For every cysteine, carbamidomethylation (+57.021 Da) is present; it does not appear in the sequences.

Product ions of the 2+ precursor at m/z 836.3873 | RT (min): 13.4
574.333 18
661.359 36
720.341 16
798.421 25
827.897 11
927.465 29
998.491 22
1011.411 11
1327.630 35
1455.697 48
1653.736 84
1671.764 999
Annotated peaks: {"574.333": "y5", "661.359": "y6", "798.421": "y7", "927.465": "y8", "998.491": "y9", "1327.630": "y12", "1455.697": "y13", "1011.411": "b9", "1671.764": "parent"}
Peptide call: SEQNNTAEHSTGQLR 99%
Modified residues: none | Chemical formula: C65H106N24O28 | Theoretical neutral mass: 1670.7608 Da | Error: -0.5 ppm | Matched intensity: 92% | Bond coverage: 7 of 14 | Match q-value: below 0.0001 | Order taken from the database: S1-E2, N4-T6, T11-R15

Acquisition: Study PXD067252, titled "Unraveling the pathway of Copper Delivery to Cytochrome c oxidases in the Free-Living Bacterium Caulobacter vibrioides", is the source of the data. Sample from Caulobacter vibrioides NA1000. Sample details: strain: NA1000; material: whole cells. The protease here was trypsin. Instrument of acquisition: timsTOF Pro.